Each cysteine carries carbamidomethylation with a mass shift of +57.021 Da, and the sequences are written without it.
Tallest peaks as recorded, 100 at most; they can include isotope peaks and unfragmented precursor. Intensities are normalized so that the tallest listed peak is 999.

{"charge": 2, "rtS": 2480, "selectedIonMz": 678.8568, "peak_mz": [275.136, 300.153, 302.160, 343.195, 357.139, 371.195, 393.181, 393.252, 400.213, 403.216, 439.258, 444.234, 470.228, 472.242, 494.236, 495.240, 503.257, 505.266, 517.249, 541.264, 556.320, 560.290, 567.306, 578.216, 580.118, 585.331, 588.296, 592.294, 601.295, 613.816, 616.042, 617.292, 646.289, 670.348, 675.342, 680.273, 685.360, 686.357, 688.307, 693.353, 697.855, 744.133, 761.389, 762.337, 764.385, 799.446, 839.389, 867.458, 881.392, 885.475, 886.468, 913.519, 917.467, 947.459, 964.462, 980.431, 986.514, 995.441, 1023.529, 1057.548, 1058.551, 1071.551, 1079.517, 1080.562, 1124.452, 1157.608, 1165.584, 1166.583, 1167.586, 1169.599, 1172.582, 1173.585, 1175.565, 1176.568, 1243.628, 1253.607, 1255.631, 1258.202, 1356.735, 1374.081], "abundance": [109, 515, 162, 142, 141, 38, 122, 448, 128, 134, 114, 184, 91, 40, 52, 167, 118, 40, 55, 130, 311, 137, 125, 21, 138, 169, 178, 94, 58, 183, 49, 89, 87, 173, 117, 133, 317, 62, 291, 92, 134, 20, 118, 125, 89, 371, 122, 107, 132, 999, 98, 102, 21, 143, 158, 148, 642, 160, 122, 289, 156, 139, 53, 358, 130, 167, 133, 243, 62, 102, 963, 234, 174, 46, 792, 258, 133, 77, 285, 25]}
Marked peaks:
ion	m/z
y3 +VFK	393.252
y4 +Y	556.320
y5 +E	685.360
y7 +SI	885.475
y8 +T	986.514
y9 +A	1057.548
y10 +D	1172.582
y11 +A	1243.628
b3 +IAD	300.153
b4 +A	371.195
b5 +T	472.242
b9	964.462
y7-H2O	867.458
b6-H2O	541.264
parent-NH3++	670.348
internal IEYV	505.266
y5 13C	686.357
y9 13C	1058.551
y10 13C	1173.585
Best match: IADATSIEYVFK
Probability correct: 99%
Other contenders: none close
Molecular formula: C63H97N13O20; Mass error: +1.3 ppm; Intensity explained: 45%; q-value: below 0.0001; Protein match: MFS transporter (BKM63_19870, A0A1J7CFP6); Location: 367-378; Species: Flavobacterium johnsoniae

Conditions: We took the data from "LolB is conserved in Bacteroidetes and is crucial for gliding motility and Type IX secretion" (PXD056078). Sample origin: Flavobacterium johnsoniae. For digestion, trypsin was used. Acquisition instrument: timsTOF Pro.